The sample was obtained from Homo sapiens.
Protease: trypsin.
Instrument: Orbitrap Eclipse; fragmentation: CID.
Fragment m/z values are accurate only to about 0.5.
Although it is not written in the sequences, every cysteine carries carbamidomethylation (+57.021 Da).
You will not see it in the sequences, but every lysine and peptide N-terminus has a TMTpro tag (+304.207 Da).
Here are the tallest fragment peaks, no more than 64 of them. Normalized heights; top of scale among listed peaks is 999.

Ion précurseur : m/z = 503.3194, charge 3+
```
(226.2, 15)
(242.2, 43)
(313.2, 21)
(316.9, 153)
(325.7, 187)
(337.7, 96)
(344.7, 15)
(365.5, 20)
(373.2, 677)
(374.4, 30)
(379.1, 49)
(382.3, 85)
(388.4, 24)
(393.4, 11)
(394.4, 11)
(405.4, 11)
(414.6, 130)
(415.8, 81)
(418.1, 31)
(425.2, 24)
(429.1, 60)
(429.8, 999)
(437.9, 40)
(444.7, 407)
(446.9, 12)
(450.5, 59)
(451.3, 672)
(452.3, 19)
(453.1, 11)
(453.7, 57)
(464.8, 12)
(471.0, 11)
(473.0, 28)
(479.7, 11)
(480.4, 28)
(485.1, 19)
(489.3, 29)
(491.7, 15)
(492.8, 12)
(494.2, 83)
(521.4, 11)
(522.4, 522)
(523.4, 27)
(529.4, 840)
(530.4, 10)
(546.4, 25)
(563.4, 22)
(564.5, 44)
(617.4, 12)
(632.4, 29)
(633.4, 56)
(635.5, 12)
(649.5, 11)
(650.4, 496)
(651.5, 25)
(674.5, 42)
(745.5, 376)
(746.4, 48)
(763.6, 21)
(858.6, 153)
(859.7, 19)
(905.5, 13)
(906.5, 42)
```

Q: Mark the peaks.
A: y1 +K 451.3 | y2 +A 522.4 | y3 +Q 650.4 | y3++ 325.7 | y4 +I 763.6 | y4++ 382.3 | b2 +LQ 546.4 | b3 +Q 674.5 | b3++ 337.7 | b4 +A 745.5 | b4++ 373.2 | b5 +I 858.6 | b5++ 429.8 | b6++ +Q 494.2 | b7++ +A 529.4 | y3-H2O 632.4 | y3-NH3 633.4 | y1 M+1 452.3 | y2 M+1 523.4 | y3 M+1 651.5 | b4 M+1 746.4 | b5 M+1 859.7

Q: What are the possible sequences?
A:
#1 LQQAIQAK (prob. 99%)